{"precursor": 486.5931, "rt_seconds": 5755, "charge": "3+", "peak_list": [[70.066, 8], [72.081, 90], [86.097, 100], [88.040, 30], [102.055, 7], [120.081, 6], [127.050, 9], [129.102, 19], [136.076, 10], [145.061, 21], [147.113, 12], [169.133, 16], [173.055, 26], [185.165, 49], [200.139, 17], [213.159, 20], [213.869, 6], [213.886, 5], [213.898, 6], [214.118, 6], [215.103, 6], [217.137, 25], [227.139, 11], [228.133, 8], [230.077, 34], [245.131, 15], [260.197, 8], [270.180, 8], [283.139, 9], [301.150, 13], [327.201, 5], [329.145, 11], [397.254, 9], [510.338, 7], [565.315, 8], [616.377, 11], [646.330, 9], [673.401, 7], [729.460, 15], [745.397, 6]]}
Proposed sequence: DGGVLVDEYLHLK, high
Elemental formula: C66H104N16O21
Calculated mass: 1456.7562 Da
Matched intensity: 73%
Backbone bonds with an ion: 8 of 12
Organism: Cryptococcus neoformans
Order taken from the database: D1-G2, L5-E8
Assignments: {"72.081": "V immonium", "86.097": "L/I immonium", "88.040": "a(1)", "102.055": "E immonium", "129.102": "y(1)-H2O", "136.076": "Y immonium", "145.061": "a(2)", "147.113": "y(1)", "173.055": "b(2)", "185.165": "int VL-CO", "213.159": "int VL", "214.118": "int GGV", "215.103": "int VD", "230.077": "b(3)", "260.197": "y(2)", "270.180": "int GVL", "301.150": "a(4)", "327.201": "int GGVL", "329.145": "b(4)", "397.254": "y(3)", "510.338": "y(4)", "565.315": "y(9)²⁺", "673.401": "y(5)"}

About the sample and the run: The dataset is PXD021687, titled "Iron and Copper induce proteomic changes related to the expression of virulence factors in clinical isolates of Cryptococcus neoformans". Origin (species): Cryptococcus neoformans VNI. Protease used: trypsin. Run on Q Exactive HF.